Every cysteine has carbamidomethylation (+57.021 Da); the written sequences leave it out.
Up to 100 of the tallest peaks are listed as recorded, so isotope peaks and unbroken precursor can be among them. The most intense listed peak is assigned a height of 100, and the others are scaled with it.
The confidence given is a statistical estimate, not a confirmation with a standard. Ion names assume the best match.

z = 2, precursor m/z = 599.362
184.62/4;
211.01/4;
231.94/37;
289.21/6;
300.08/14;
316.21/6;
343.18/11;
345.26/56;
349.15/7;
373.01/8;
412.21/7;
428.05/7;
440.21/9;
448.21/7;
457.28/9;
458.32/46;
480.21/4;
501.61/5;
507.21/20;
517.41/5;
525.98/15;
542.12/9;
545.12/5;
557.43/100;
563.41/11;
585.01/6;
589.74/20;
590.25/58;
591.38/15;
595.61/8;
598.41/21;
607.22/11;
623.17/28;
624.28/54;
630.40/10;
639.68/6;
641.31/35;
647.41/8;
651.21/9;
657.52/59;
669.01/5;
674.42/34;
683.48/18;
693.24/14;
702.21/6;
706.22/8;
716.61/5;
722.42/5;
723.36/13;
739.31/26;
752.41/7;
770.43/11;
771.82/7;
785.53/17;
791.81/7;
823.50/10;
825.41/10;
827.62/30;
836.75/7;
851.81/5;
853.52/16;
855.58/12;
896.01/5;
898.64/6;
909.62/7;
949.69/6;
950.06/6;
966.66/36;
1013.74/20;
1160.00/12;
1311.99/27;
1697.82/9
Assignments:
* 231.94 = y2 +GR
* 345.26 = y3 +I
* 458.32 = y4 +I
* 557.43 = y5 +V
* 770.43 = y7 +NV
* 827.62 = y8 +G
* 898.64 = y9 +A
* 1013.74 = y10 +D
* 507.21 = y10++
* 300.08 = b3 +LAD
* 542.12 = b6 +AGN
* 641.31 = b7 +V
* 853.52 = b9 +VI
* 966.66 = b10 +I
* 440.21 = y4-H2O
* 623.17 = b7-H2O
* 624.28 = b7-NH3
* 722.42 = b8-H2O
* 723.36 = b8-NH3
* 949.69 = b10-NH3
* 343.18 = a4
* 590.25 = p-H2O++
First choice: LADAGNVVIIGR
Confidence in the match: secure
Modifications: none
Bonds covered: 9 of 11
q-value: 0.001
Source protein: Cytidylate kinase-like family protein (dnm_095300, A0A975BYP2)
Taxon: Desulfonema magnum
Neutral mass: 1196.709 Da
Residues whose order the peaks leave open: L1-A2, G11-R12

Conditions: The origin of the sample is Desulfonema magnum str. Montpellier. Conditions of this sample: material: cells; medium: 3-phenylpropanoate; extract: whole-cell lysate, in-solution tryptic digest (shotgun). enzyme=trypsin. Tandem mass spectra were obtained on Bruker Daltonics amaZon series. Expect fragment mass errors of up to 0.5 m/z.